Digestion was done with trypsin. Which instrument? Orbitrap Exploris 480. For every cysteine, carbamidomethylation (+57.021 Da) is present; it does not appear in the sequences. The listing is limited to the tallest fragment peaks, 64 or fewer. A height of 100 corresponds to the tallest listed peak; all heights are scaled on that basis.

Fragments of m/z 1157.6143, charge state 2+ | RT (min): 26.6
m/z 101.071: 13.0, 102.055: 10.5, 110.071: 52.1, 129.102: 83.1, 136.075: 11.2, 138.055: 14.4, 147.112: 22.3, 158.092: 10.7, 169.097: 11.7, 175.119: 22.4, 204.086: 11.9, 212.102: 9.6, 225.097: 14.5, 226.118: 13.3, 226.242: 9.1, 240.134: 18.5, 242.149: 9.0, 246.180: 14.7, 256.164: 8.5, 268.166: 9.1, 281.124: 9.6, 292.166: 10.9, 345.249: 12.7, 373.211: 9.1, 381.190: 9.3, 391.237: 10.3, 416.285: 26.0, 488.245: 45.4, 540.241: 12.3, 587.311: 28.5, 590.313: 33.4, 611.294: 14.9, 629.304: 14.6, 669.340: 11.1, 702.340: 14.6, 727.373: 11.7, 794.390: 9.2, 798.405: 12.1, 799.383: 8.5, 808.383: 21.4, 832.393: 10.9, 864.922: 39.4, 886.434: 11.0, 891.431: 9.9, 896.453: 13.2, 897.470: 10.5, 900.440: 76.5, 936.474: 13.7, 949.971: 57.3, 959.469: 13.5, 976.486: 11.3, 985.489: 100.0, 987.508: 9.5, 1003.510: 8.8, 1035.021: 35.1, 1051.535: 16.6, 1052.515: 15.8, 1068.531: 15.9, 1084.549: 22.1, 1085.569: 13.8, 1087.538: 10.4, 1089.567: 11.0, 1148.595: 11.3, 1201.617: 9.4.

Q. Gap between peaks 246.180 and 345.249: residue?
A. Subtraction gives 99.069, which matches the residue mass of valine (V) (99.068).

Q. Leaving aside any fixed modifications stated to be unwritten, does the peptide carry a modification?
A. The answer is no.

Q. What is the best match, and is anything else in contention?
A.
1) HSSLDCVLRPTEGYLAVAVVK 99%

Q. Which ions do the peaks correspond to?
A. 102.055 -> Imm-E, 110.071 -> Imm-H, 129.102 -> y(1)-H2O, 136.075 -> Imm-Y, 147.112 -> y(1), 225.097 -> b(2), 242.149 -> int(AVA), 246.180 -> y(2), 345.249 -> y(3), 416.285 -> y(4), 540.241 -> b(5), 808.383 -> b(14)²⁺, 864.922 -> b(15)²⁺, 891.431 -> b(16)-H2O²⁺, 900.440 -> b(16)²⁺, 949.971 -> b(17)²⁺, 976.486 -> b(18)-H2O²⁺, 985.489 -> b(18)²⁺, 1035.021 -> b(19)²⁺, 1068.531 -> b(9), 1084.549 -> b(20)²⁺, 1148.595 -> precursor-H2O²⁺